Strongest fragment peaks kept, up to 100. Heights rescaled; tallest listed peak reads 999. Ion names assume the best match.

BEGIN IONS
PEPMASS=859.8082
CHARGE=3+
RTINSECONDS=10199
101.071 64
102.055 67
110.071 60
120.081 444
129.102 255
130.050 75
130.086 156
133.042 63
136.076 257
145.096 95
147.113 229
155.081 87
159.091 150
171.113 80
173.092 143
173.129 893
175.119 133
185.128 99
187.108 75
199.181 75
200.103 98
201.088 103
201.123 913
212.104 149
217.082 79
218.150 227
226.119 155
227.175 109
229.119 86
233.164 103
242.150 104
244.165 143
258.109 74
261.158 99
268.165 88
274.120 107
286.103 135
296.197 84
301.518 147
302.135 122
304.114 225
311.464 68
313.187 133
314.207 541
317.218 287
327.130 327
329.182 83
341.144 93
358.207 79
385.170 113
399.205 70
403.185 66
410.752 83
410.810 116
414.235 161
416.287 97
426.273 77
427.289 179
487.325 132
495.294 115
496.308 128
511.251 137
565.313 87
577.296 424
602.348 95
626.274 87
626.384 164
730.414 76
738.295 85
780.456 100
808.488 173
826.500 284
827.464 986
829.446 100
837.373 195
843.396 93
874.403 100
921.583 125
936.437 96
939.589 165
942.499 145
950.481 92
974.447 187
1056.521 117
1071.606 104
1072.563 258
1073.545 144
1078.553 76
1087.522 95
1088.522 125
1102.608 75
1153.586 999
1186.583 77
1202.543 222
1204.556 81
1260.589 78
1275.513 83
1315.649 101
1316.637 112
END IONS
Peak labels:
mz,ion
147.11,y1+ +K
218.15,y2+ +A
317.22,y3+ +V
416.29,y4+ +V
487.33,y5+ +A
244.17,y5++
602.35,y6+ +D
730.41,y7+ +Q
827.46,y8+ +P
414.24,y8++
1153.59,y11+ +PND
577.30,y11++
201.12,b2+ +TV
314.21,b3+ +L
427.29,b4+ +L
826.50,b8+
939.59,b9+ +L
129.10,y1-H2O+
130.09,y1-NH3+
296.20,b3-H2O+
496.31,b5-H2O+
808.49,b8-H2O+
921.58,b9-H2O+
173.13,a2+
145.10,internal-AT-CO
155.08,internal-AT-H2O
171.11,internal-AV
173.09,internal-AT
185.13,internal-AL
199.18,internal-LL-CO
200.10,internal-QA
201.09,internal-AE
212.10,internal-PN
226.12,internal-PQ
227.18,internal-LL
242.15,internal-LQ
302.14,internal-TAE
313.19,internal-LQA
327.13,internal-PND
329.18,internal-SLQ
341.14,internal-EPN
426.27,internal-LQAL
511.25,internal-PQDAV
101.07,imm(Q)
102.06,imm(E)
Match: TVLLSLQALLATAEPNDPQDAVVAK (prob. 99%)
Chemical formula: C114H193N29O38
Calculated monoisotopic mass: 2576.4061 Da
Mass error: -1.3 ppm
Bond coverage: 14 of 24
Neutral mass: 2576.403 Da
Residues the ladder does not order: T1-V2, S5-A8, L10-E14, P15-D17

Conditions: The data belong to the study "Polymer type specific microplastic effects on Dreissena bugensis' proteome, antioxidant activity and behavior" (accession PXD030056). Organism of origin: Dreissena rostriformis bugensis. Recorded for this sample: material: digestive gland. The digesting enzyme was trypsin. MS instrument: Q Exactive HF-X.